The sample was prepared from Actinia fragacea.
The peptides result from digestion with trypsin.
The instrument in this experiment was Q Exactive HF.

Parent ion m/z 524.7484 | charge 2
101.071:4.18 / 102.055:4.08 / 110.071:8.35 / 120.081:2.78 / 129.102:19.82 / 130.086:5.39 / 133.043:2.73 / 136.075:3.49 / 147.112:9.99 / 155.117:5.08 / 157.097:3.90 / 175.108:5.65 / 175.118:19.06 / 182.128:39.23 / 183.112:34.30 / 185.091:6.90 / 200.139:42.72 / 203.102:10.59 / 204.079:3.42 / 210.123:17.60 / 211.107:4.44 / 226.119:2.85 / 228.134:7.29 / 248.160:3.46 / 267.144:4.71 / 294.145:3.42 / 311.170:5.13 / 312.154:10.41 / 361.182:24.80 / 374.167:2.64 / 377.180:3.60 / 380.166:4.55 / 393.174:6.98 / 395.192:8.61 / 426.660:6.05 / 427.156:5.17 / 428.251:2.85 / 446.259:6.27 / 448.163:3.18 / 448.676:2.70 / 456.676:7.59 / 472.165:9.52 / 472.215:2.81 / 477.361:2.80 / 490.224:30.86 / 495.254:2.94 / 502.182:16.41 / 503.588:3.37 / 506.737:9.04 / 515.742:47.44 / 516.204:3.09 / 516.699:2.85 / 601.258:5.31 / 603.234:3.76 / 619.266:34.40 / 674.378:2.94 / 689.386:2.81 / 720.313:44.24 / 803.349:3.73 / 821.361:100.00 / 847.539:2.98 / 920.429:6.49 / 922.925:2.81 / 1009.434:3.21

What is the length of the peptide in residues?
Length: 9 residues.

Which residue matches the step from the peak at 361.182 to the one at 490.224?
A difference of 129.042 is observed; it matches glutamate (E), residue mass 129.043.

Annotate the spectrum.
a1	101.071
immonium E	102.055
int. TT-CO	175.108
y1	175.118
int. TT-H2O	185.091
a2	200.139
int. TT	203.102
b2-H2O	210.123
b2-NH3	211.107
b2	228.134
b3-H2O	311.170
b3-NH3	312.154
y3	361.182
y4-H2O	472.215
y4	490.224
parent-H2O^2	515.742
y5-H2O	601.258
y5	619.266
y6	720.313
y7-H2O	803.349
y7	821.361
y8	920.429

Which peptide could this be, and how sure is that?
QVTTEEGER, probability 99%

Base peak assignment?
The m/z 821.361 peak is y7, meaning the last 7 residues (TTEEGER), charge 1+.